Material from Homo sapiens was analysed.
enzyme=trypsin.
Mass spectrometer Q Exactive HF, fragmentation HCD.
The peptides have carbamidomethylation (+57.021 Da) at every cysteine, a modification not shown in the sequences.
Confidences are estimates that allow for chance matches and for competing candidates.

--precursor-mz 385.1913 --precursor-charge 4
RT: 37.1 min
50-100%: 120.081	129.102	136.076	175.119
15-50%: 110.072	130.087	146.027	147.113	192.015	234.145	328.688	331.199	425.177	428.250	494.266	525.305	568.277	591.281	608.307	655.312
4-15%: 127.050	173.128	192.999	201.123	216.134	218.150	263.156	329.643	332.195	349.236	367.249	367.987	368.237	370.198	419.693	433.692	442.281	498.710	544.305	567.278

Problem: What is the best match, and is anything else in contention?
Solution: GNQDKDAHFPPPSK
Estimated confidence: 0.99

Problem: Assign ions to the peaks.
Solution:
129.102 → y1-H2O
120.081 → imm(F)
331.199 → y3
147.113 → y1
110.072 → imm(H)
525.305 → y5
234.145 → y2
428.250 → y4
130.087 → y1-NH3
425.177 → b8-NH3(2+)
498.710 → b9-NH3(2+)
433.692 → b8(2+)
263.156 → y5(2+)
216.134 → y2-H2O
329.643 → b6(2+)

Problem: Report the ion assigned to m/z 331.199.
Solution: m/z: 331.199 | Ion: y3 | Description: the last 3 residues (PSK), charge 1+